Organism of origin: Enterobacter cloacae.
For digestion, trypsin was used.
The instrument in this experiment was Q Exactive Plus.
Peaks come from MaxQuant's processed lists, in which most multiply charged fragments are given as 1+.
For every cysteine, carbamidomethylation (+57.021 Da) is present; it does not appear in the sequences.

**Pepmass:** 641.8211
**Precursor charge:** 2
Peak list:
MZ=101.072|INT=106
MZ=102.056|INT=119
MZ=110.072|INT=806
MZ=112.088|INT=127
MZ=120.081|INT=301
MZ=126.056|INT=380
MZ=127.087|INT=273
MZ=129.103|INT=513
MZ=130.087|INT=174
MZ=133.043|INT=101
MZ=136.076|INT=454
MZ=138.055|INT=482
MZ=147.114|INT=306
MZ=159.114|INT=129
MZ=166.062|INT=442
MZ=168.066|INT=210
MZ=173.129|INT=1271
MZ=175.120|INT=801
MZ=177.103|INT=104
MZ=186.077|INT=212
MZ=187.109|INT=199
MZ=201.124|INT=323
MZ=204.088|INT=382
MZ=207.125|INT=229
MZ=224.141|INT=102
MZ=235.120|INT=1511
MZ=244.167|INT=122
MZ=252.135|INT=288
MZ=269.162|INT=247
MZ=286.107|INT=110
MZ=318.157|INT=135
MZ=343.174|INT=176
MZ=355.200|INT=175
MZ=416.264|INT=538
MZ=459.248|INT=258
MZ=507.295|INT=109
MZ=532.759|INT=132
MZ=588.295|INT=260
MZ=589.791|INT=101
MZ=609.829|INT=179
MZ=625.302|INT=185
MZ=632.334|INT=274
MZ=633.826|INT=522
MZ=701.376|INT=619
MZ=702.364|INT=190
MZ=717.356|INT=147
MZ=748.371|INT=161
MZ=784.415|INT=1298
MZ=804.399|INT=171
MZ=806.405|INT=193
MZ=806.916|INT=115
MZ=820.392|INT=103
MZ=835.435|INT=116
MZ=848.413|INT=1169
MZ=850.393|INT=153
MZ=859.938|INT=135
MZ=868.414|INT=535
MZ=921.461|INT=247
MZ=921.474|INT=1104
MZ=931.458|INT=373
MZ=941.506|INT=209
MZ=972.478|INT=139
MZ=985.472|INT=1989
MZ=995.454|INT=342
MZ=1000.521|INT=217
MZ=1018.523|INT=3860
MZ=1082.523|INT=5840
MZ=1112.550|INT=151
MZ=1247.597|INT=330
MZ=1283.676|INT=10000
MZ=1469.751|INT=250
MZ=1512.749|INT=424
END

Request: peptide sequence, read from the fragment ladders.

The precursor is at m/z 641.8211, its charge is 2+, and its neutral mass is 1281.628 Da.

y ions: C-terminus first, starting mass water plus a proton (19.018):
y1 175.120: +156.102 = R
y3 459.248: +284.128 = tentatively F + H, order unknown
y4 588.295: +129.047 = E
y5 701.376: +113.081 = L/I
y6 848.413: +147.037 = M(+15.99)
y7 985.472: +137.059 = H
y8 1082.523: +97.051 = P
MH+ minus the last y ion: 200.11 = tentatively L/I + S, or T + V, order unknown

That gives {200.11}PHM(ox)LE{284.128}R; these steps do not settle the rest. I and L are not distinguished.

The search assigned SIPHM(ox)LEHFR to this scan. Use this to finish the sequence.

- SI: calculated 200.116, observed 200.11
- HF: calculated 284.127, observed 284.128
The whole peptide comes to 1281.629 Da, against 1281.628 measured.

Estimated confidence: high
Explained peaks: imm E (102.056), imm H (110.072), imm R-NH3 (112.088), imm F (120.081), a2 (173.129), y1 (175.120), b2 (201.124), y3 (459.248), y8-H2O++ (532.759), y4 (588.295), y9-NH3++ (589.791), precursor-CH4SO++ (609.829), y5 (701.376), y6-CH4SO (784.415), y6 (848.413), y7-CH4SO (921.474), y7 (985.472), y8-CH4SO (1018.523), y8 (1082.523)